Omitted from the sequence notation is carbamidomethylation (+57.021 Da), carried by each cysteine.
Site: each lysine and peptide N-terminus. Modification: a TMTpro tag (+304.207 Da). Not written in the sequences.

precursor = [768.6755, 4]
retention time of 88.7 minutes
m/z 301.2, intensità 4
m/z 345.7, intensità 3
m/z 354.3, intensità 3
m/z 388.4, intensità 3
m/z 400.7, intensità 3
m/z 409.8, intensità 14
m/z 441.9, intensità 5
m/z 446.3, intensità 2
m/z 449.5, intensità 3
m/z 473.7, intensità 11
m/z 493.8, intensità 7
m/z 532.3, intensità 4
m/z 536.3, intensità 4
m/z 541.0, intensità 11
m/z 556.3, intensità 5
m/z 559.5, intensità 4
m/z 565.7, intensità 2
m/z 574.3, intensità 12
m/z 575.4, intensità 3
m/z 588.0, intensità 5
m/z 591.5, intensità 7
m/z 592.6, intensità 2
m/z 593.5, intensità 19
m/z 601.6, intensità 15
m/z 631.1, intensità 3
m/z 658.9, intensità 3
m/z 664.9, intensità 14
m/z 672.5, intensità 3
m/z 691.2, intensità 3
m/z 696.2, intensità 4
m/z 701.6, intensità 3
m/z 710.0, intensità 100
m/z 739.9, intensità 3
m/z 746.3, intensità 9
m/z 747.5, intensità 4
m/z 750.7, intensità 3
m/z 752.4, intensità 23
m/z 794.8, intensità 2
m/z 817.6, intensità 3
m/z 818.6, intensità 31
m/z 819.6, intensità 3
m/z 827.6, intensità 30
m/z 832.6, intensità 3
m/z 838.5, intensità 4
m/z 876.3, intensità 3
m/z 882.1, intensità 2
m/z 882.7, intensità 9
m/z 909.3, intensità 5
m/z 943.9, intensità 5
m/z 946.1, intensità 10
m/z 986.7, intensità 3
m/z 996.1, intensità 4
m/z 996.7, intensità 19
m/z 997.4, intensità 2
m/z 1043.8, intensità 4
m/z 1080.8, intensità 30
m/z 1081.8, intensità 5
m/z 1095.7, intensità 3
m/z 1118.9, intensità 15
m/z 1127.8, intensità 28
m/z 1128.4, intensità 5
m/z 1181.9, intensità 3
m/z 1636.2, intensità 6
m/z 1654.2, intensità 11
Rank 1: GSSGPQPAKPCSGATPTPLLLVGDR
Chance of being right: 0.99
Mods: only the fixed ones | Molecular formula: C121[13C]14H225N33[15N]4O41S | Precursor error: -0.1 ppm | Bonds covered: 12 of 24 | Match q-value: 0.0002 | Source protein: MICAL-like protein 1 (MICALL1, Q8N3F8) | Location: 587-611 | Organism: Homo sapiens
Assignments:
* 710.0 = b9^2
* 818.6 = b6
* 827.6 = y16^2
* 1080.8 = y10
* 1127.8 = y19^2
* 752.4 = y19^3
* 593.5 = b4
* 996.7 = b15^2
* 1118.9 = y19-H2O^2
* 409.8 = b6^2
* 541.0 = y10^2
* 1654.2 = y16
* 946.1 = b14^2
* 882.7 = y8
* 746.3 = y19-H2O^3
* 591.5 = y11^2
* 441.9 = y8^2
* 1081.8 = y10 isotope
* 559.5 = y5
* 1043.8 = y17^2
* 536.3 = b3
* 1181.9 = y11
* 986.7 = b8
* 819.6 = b6 isotope
* 1095.7 = b17^2
* 449.5 = b2
* 446.3 = y4
* 882.1 = b12^2

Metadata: The sample was sourced from Homo sapiens. Sample details: strain: HEK293T; material: cell lysate, soluble fraction after heating; treatment: thermal gradient 42-62 °C (PISA). Cleavage enzyme: trypsin. Fragmentation was carried out by CID, with Orbitrap Eclipse as the instrument. Fragments were measured at unit resolution, so match them within 0.5 m/z.